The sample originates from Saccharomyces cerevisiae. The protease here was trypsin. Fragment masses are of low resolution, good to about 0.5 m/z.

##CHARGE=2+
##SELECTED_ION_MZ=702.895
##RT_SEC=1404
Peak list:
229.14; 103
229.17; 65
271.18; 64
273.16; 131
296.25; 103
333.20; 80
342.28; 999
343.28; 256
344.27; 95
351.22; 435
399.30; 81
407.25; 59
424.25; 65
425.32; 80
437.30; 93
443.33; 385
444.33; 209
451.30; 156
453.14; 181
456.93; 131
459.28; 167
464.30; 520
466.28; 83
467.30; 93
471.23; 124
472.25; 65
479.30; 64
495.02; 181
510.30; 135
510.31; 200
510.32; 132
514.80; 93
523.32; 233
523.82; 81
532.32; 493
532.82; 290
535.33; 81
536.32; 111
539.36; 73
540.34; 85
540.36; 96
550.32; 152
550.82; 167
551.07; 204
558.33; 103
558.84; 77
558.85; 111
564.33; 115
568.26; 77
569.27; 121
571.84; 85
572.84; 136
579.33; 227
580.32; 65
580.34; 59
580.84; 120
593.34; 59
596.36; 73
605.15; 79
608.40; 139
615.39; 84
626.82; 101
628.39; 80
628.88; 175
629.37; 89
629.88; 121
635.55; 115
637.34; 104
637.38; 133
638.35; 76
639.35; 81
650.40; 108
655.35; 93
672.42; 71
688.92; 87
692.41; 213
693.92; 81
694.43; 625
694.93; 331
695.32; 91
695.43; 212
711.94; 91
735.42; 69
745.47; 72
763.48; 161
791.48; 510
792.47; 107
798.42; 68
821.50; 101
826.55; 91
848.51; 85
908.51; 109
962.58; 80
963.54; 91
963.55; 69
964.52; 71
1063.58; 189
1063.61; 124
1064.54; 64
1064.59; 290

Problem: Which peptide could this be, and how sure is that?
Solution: HNVIDLVGNTPLI
Estimated confidence: 0.99

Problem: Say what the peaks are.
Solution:
y(3) 342.28
y(4) 443.33
y(8) 826.55
b(3) 351.22
b(4) 464.30
b(5) 579.33
b(6) 692.41
b(7) 791.48
b(8) 848.51
b(9) 962.58
b(10) 1063.58
b(10)^2+ 532.32
y(4)-H2O 425.32
y(5)-H2O 539.36
y(5)-NH3 540.36
y(6)-H2O 596.36
b(3)-H2O 333.20
precursor-H2O^2+ 693.92
b(5) iso1 580.32
b(7) iso1 792.47